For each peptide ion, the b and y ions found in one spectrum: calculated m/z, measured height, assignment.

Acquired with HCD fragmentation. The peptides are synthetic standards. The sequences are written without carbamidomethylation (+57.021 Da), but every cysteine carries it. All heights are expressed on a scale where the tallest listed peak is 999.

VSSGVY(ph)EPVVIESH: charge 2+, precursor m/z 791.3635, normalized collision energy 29
156.077 190 y1
187.108 70 b2
243.109 260 y2
331.161 260 b4
372.151 290 y3
430.230 120 b5
485.235 509 y4
584.304 440 y5
626.286 240 y10++
654.797 280 y11++
673.259 70 b6
683.372 40 y6
698.313 460 y12++
741.829 150 y13++
780.425 949 y7
802.302 110 b7
899.355 40 b8
909.468 270 y8
998.423 70 b9
1097.491 30 b10
1152.497 999 y9
1210.576 30 b11
1251.566 130 y10
1308.587 110 y11
1395.619 90 y12

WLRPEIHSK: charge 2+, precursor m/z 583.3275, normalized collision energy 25
147.113 170 y1
234.145 999 y2
300.171 40 b2
371.204 260 y3
456.272 180 b3
466.759 609 b7++
484.288 340 y4
490.288 20 y8++
510.275 949 b8++
682.367 490 b5
710.383 160 y6
795.451 460 b6
866.484 60 y7
932.510 879 b7
1019.542 140 b8

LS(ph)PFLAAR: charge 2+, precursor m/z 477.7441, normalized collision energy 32
175.119 200 y1
246.156 90 y2
281.090 170 b2
317.193 470 y3
337.703 290 y6++
430.277 799 y4
577.346 999 y5
674.398 729 y6
841.397 10 y7

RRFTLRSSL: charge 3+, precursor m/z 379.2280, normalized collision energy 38
132.102 891 y1
157.108 756 b2++
219.134 270 y2
230.643 81 b3++
281.166 486 b4++
337.708 432 b5++
412.237 54 y7++
415.759 189 b6++
459.275 513 b7++
460.278 243 b3
462.267 999 y4
490.288 54 y8++
561.326 54 b4
575.351 540 y5
674.410 270 b5
676.399 297 y6
823.467 189 y7

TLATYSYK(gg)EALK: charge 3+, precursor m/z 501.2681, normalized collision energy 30
147.113 370 y1
215.139 639 b2
260.197 150 y2
286.176 130 b3
331.234 170 y3
351.711 30 y5++
387.224 40 b4
433.243 160 y6++
460.277 350 y4
476.759 80 y7++
558.290 440 y8++
608.814 160 y9++
644.333 300 y10++
678.346 50 b11++
700.875 30 y11++
702.414 490 y5
865.478 490 y6
952.510 999 y7
1115.573 390 y8
1216.621 40 y9

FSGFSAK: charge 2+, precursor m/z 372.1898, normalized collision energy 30
147.113 230 y1
218.150 190 y2
235.108 90 b2
292.129 130 b3
305.182 320 y3
452.250 90 y4
509.272 470 y5
596.304 999 y6

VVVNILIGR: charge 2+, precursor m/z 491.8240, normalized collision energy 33
175.119 300 y1
199.144 420 b2
232.140 60 y2
298.213 60 b3
345.224 180 y3
412.255 30 b4
458.309 310 y4
571.393 120 y5
685.436 559 y6
784.504 999 y7
883.572 100 y8

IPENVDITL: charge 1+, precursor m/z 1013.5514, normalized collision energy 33
211.144 149 b2
233.150 42 y2
340.187 117 b3
454.230 351 b4
553.298 244 b5
668.325 999 b6
781.409 96 b7
882.457 53 b8
900.467 53 y8

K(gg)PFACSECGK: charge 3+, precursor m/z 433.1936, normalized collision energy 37
147.113 200 y1
204.134 440 y2
279.655 50 b4++
340.198 360 b2
364.165 999 y3
370.639 30 y6++
487.266 759 b3
493.208 280 y4
558.303 480 b4
580.240 689 y5
718.334 30 b5
740.270 200 y6
811.307 140 y7
958.376 50 y8
1055.428 30 y9

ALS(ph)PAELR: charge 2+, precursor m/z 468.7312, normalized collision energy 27
175.119 60 y1
185.128 240 b2
288.203 160 y2
293.171 420 y5++
352.127 260 b3
417.246 150 y3
433.213 40 y7++
488.283 230 y4
585.336 999 y5
752.334 320 y6

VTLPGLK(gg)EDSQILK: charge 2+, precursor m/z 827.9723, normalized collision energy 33
147.113 50 y1
201.123 70 b2
260.197 80 y2
373.281 20 y3
537.793 20 y8++
588.372 60 y5
594.335 20 y9++
622.846 20 y10++
671.372 999 y11++
703.398 30 y6
727.914 120 y12++
832.441 60 y7
1074.579 80 y8
1187.663 20 y9
1244.684 70 y10
1341.737 260 y11
1454.821 10 y12

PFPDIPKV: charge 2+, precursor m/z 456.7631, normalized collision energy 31
118.086 30 y1
245.128 300 b2
246.181 130 y2
334.703 180 y6++
343.234 999 y3
408.237 30 y7++
456.318 160 y4
457.208 70 b4
570.292 50 b5
571.345 40 y5
668.398 549 y6
815.466 70 y7

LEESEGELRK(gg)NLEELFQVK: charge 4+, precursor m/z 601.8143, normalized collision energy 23
147.113 20 y1
243.134 360 b2
246.181 10 y2
372.177 30 b3
374.240 20 y3
503.284 20 y8++
504.927 30 b12+++
521.308 60 y4
544.314 20 y12+++
547.941 70 b13+++
587.328 20 y13+++
590.955 50 b14+++
606.335 40 y14+++
628.650 30 b15+++
634.392 50 y5
649.350 30 y15+++
678.360 160 y16+++
700.344 40 b11++
721.374 999 y17+++
756.886 10 b12++
763.435 100 y6
764.389 320 y18+++
815.967 20 y12++
821.408 20 b13++
885.929 10 b14++
892.477 60 y7
908.999 30 y14++
973.521 10 y15++
1017.037 20 y16++